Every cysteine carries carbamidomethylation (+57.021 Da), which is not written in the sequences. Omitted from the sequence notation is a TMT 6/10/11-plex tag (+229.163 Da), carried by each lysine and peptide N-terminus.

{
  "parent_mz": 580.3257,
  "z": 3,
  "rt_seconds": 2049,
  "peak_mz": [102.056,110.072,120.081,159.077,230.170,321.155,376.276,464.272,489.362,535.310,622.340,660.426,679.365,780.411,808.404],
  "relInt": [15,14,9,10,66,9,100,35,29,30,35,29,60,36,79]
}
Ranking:
- FSASGELGTGNIK - near certain, 99%
Modifications: only the fixed ones | Chemical formula: C71[13C]8H129N17[15N]2O24 | Error: -6.6 ppm | Explained intensity: 96% | Bonds covered: 8 of 12 | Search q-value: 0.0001 | Observed mass: 1737.955 Da
Fragment annotation:
m/z 102.056: imm(E)
m/z 120.081: imm(F)
m/z 159.077: internal-SA
m/z 230.170: intact tag
m/z 376.276: y1
m/z 464.272: b2
m/z 489.362: y2
m/z 535.310: b3
m/z 622.340: b4
m/z 660.426: y4
m/z 679.365: b5
m/z 780.411: a6
m/z 808.404: b6

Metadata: This sample is of Danio rerio origin. Tissue homogenized in urea/thiourea/CHAPS/TEAB; TCEP reduction, iodoacetamide alkylation, overnight trypsin digestion; TMT-6plex labelling and pooling; nanoLC gradient 5–95% acetonitrile, data-dependent acquisition on Q Exactive. Digestion protease: trypsin. Spectrometer: Q Exactive.